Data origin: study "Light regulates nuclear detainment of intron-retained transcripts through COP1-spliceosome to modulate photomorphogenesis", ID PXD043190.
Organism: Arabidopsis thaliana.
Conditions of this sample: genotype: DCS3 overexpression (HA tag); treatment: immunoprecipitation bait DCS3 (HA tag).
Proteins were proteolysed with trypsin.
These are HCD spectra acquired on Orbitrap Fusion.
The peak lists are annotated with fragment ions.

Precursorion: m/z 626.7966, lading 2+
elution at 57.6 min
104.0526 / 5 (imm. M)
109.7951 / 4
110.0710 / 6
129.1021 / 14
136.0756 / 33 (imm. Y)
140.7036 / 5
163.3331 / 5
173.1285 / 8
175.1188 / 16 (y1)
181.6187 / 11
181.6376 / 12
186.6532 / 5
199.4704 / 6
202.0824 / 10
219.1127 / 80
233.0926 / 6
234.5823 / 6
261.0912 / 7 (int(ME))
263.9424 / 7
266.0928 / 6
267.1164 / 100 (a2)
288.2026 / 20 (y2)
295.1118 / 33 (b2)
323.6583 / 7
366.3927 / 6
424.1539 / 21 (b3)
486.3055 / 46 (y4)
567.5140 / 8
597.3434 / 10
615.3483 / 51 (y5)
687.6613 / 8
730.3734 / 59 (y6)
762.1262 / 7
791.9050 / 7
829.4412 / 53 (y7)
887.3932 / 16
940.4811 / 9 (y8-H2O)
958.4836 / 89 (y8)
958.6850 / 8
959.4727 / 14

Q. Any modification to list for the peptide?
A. No, none.

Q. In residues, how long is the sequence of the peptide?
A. It has 10 residues.

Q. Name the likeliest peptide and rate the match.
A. YMEVDEPTLR
Reliability: 0.99

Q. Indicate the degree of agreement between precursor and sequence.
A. Using the theoretical m/z of 626.7975, one obtains an error of -1.5 ppm.